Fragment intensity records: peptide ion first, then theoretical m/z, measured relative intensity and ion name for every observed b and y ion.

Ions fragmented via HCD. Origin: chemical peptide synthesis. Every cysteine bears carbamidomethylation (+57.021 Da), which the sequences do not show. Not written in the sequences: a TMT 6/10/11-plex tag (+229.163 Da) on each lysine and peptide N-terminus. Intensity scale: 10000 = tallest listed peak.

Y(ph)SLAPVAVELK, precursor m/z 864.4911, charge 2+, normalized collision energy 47
m/z=376.276 int=6201 annotation=y1
m/z=473.200 int=7402 annotation=b1
m/z=489.360 int=3701 annotation=y2
m/z=560.232 int=10000 annotation=b2
m/z=618.402 int=2200 annotation=y3
m/z=673.316 int=7002 annotation=b3
m/z=717.471 int=1000 annotation=y4
m/z=744.353 int=7202 annotation=b4
m/z=788.508 int=1000 annotation=y5
m/z=841.406 int=500 annotation=b5
m/z=887.576 int=200 annotation=y6
m/z=940.474 int=900 annotation=b6
m/z=984.629 int=800 annotation=y7
m/z=1011.511 int=500 annotation=b7
m/z=1055.666 int=200 annotation=y8

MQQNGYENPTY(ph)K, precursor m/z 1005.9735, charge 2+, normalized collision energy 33
m/z=361.211 int=3899 annotation=b1
m/z=376.276 int=5698 annotation=y1
m/z=489.269 int=3899 annotation=b2
m/z=617.328 int=2900 annotation=b3
m/z=619.305 int=1899 annotation=y2
m/z=720.353 int=800 annotation=y3
m/z=731.371 int=3401 annotation=b4
m/z=788.392 int=1500 annotation=b5
m/z=817.406 int=10000 annotation=y4
m/z=931.449 int=3601 annotation=y5
m/z=951.456 int=2900 annotation=b6
m/z=1060.491 int=500 annotation=y6
m/z=1080.498 int=3601 annotation=b7
m/z=1194.541 int=3899 annotation=b8
m/z=1223.555 int=400 annotation=y7
m/z=1280.576 int=900 annotation=y8
m/z=1394.619 int=400 annotation=y9

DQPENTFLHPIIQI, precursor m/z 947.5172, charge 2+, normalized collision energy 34
m/z=260.160 int=1600 annotation=y2
m/z=345.197 int=2800 annotation=b1
m/z=373.245 int=1500 annotation=y3
m/z=473.256 int=3899 annotation=b2
m/z=570.308 int=200 annotation=b3
m/z=583.381 int=3799 annotation=y5
m/z=656.330 int=9902 annotation=b9 2+
m/z=699.351 int=1500 annotation=b4
m/z=704.857 int=3601 annotation=b10 2+
m/z=720.440 int=900 annotation=y6
m/z=761.399 int=5098 annotation=b11 2+
m/z=813.394 int=1700 annotation=b5
m/z=817.941 int=3201 annotation=b12 2+
m/z=881.970 int=1500 annotation=b13 2+
m/z=914.442 int=3201 annotation=b6
m/z=1061.510 int=6899 annotation=b7
m/z=1174.594 int=10000 annotation=b8
m/z=1311.653 int=3000 annotation=b9
m/z=1421.779 int=200 annotation=y12

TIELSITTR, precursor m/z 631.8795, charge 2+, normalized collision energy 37
m/z=175.119 int=9399 annotation=y1
m/z=276.167 int=800 annotation=y2
m/z=331.218 int=3799 annotation=b1
m/z=377.214 int=800 annotation=y3
m/z=444.302 int=2200 annotation=b2
m/z=573.345 int=6001 annotation=b3
m/z=577.330 int=1700 annotation=y5
m/z=686.429 int=4700 annotation=b4
m/z=690.414 int=4199 annotation=y6
m/z=773.461 int=10000 annotation=b5
m/z=819.457 int=3701 annotation=y7
m/z=886.545 int=2800 annotation=b6
m/z=932.541 int=4800 annotation=y8
m/z=987.592 int=1899 annotation=b7

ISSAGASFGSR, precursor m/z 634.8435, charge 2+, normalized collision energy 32
m/z=175.119 int=7300 annotation=y1
m/z=262.151 int=500 annotation=y2
m/z=319.172 int=600 annotation=y3
m/z=343.254 int=5400 annotation=b1
m/z=430.286 int=2000 annotation=b2
m/z=466.241 int=500 annotation=y4
m/z=517.318 int=1700 annotation=b3
m/z=553.273 int=600 annotation=y5
m/z=588.355 int=1700 annotation=b4
m/z=645.377 int=1899 annotation=b5
m/z=681.331 int=1500 annotation=y7
m/z=716.414 int=2700 annotation=b6
m/z=752.369 int=1500 annotation=y8
m/z=803.446 int=3999 annotation=b7
m/z=839.401 int=2500 annotation=y9
m/z=926.433 int=10000 annotation=y10
m/z=950.514 int=1899 annotation=b8
m/z=1007.536 int=1600 annotation=b9
m/z=1094.568 int=2700 annotation=b10

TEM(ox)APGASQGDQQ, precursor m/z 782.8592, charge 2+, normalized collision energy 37
m/z=147.076 int=3999 annotation=y1
m/z=275.135 int=1600 annotation=y2
m/z=331.218 int=1300 annotation=b1
m/z=390.162 int=200 annotation=y3
m/z=447.183 int=400 annotation=y4
m/z=460.260 int=3000 annotation=b2
m/z=575.242 int=400 annotation=y5
m/z=607.296 int=5098 annotation=b3
m/z=662.274 int=300 annotation=y6
m/z=678.333 int=10000 annotation=b4
m/z=775.386 int=300 annotation=b5
m/z=832.407 int=2200 annotation=b6
m/z=887.385 int=1100 annotation=y9
m/z=903.444 int=4199 annotation=b7
m/z=990.476 int=1801 annotation=b8
m/z=1118.535 int=1100 annotation=b9
m/z=1175.556 int=400 annotation=b10

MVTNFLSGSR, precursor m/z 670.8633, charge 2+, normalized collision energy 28
m/z=175.119 int=5498 annotation=y1
m/z=262.151 int=400 annotation=y2
m/z=319.172 int=1100 annotation=y3
m/z=361.211 int=10000 annotation=b1
m/z=406.204 int=2100 annotation=y4
m/z=460.279 int=6499 annotation=b2
m/z=519.289 int=1100 annotation=y5
m/z=561.327 int=2400 annotation=b3
m/z=666.357 int=1700 annotation=y6
m/z=675.370 int=4399 annotation=b4
m/z=780.400 int=1801 annotation=y7
m/z=822.438 int=5498 annotation=b5
m/z=881.448 int=5000 annotation=y8
m/z=935.522 int=4099 annotation=b6
m/z=980.516 int=6001 annotation=y9
m/z=1022.554 int=1899 annotation=b7
m/z=1079.576 int=800 annotation=b8
m/z=1166.608 int=2000 annotation=b9

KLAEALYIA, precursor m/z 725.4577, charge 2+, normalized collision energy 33
m/z=203.139 int=500 annotation=y2
m/z=366.202 int=100 annotation=y3
m/z=450.800 int=1000 annotation=b4 2+
m/z=486.318 int=3501 annotation=b5 2+
m/z=542.860 int=9302 annotation=b6 2+
m/z=587.428 int=100 annotation=b1
m/z=624.392 int=10000 annotation=b7 2+
m/z=680.934 int=2200 annotation=b8 2+
m/z=900.592 int=100 annotation=b4
m/z=971.629 int=300 annotation=b5
m/z=1084.713 int=600 annotation=b6
m/z=1247.776 int=400 annotation=b7

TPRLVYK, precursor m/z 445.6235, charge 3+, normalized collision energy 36
m/z=270.173 int=400 annotation=y2 2+
m/z=292.690 int=3401 annotation=b3 2+
m/z=319.707 int=200 annotation=y3 2+
m/z=331.218 int=3899 annotation=b1
m/z=349.232 int=300 annotation=b4 2+
m/z=376.276 int=5200 annotation=y1
m/z=398.766 int=500 annotation=b5 2+
m/z=480.297 int=500 annotation=b6 2+
m/z=502.826 int=2700 annotation=y6 2+
m/z=539.339 int=10000 annotation=y2
m/z=584.372 int=100 annotation=b3
m/z=638.407 int=3000 annotation=y3
m/z=751.492 int=2200 annotation=y4
m/z=796.524 int=100 annotation=b5
m/z=959.588 int=200 annotation=b6

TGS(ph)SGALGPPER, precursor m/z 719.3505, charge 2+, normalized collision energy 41
m/z=175.119 int=10000 annotation=y1
m/z=304.162 int=300 annotation=y2
m/z=331.218 int=3401 annotation=b1
m/z=388.239 int=2000 annotation=b2
m/z=401.214 int=1000 annotation=y3
m/z=498.267 int=3601 annotation=y4
m/z=555.289 int=3201 annotation=y5
m/z=668.373 int=1200 annotation=y6
m/z=699.291 int=600 annotation=b5
m/z=739.410 int=600 annotation=y7
m/z=770.328 int=800 annotation=b6
m/z=796.431 int=1200 annotation=y8
m/z=883.463 int=1400 annotation=y9